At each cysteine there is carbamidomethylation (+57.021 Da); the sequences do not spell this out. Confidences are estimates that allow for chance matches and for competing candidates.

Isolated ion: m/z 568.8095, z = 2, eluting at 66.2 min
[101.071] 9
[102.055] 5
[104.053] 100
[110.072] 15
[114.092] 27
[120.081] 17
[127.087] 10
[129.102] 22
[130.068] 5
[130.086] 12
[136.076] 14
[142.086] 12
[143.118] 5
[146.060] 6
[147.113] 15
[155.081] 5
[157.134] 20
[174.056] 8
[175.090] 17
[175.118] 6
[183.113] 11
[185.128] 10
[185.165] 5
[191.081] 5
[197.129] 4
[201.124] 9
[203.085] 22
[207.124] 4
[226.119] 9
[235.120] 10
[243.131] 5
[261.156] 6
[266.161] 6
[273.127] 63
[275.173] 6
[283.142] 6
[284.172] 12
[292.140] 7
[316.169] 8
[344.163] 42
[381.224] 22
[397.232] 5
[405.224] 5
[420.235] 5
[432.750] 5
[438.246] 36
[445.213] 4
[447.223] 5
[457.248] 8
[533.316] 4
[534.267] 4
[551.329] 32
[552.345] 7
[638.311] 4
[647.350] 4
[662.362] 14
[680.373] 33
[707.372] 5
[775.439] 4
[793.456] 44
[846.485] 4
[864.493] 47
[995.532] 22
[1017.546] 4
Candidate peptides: {"[Acetyl]-VMALELGPHK": 0.99}
Formula: C51H85N13O14S | Calculated mass: 1135.6060 Da | Mass error: -1.3 ppm | Bonds covered: 9 of 9 | Source protein: L-xylulose reductase (DCXR, Q7Z4W1) | Residues: 162-171 | Taxon: Homo sapiens
Labelled peaks: 102.055 -> immonium E; 104.053 -> immonium M; 110.072 -> immonium H; 114.092 -> a1; 127.087 -> int GP-CO; 129.102 -> y1-H2O; 130.086 -> y1-NH3; 142.086 -> b1; 147.113 -> y1; 155.081 -> int GP; 157.134 -> int AL-CO; 175.090 -> int MA-CO; 185.128 -> int AL; 203.085 -> int MA; 207.124 -> int PH-CO; 235.120 -> int PH; 266.161 -> y2-H2O; 273.127 -> b2; 284.172 -> y2; 292.140 -> int GPH; 316.169 -> a3; 344.163 -> b3; 381.224 -> y3; 397.232 -> y7^2; 405.224 -> int LGPH; 420.235 -> y4-H2O; 432.750 -> y8^2; 438.246 -> y4; 445.213 -> int MALE; 457.248 -> b4; 551.329 -> y5; 662.362 -> y6-H2O; 680.373 -> y6; 775.439 -> y7-H2O; 793.456 -> y7; 846.485 -> y8-H2O; 864.493 -> y8; 995.532 -> y9

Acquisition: Sample source (organism): Homo sapiens. Sample conditions: material: liver tissue; method: LC-MS/MS, Q Exactive HF. Digestion protease: trypsin. Which fragmentation method? HCD.